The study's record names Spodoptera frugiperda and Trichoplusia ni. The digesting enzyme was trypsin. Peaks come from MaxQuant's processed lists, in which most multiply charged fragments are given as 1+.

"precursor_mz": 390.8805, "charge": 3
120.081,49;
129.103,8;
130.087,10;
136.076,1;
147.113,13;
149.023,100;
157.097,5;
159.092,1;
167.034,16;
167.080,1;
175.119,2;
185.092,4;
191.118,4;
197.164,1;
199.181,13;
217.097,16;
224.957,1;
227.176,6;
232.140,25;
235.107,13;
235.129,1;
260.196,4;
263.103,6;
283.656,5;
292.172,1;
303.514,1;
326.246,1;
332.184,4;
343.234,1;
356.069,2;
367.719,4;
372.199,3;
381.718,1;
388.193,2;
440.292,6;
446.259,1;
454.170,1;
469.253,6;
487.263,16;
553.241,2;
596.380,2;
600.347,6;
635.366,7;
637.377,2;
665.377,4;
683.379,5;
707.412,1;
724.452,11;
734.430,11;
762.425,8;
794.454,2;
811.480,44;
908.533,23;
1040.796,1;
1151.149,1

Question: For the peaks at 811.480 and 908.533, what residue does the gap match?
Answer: A gap of 97.053 fits proline (P), residue mass 97.053.

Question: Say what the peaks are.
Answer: {"147.113": "y1 +K", "343.234": "y3 +PV", "440.292": "y4 +P", "596.380": "y5 +R", "724.452": "y6 +Q", "811.480": "y7 +S", "908.533": "y8 +P", "303.514": "y8^3", "263.103": "b2 +FD", "129.103": "y1-H2O", "130.087": "y1-NH3", "707.412": "y6-NH3", "794.454": "y7-NH3", "446.259": "y8-NH3^2", "235.107": "a2", "372.199": "internal SQR", "469.253": "internal PSQR", "120.081": "imm F"}

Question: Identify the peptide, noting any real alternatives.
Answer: FDPSQRPPVK
Conf.: 99%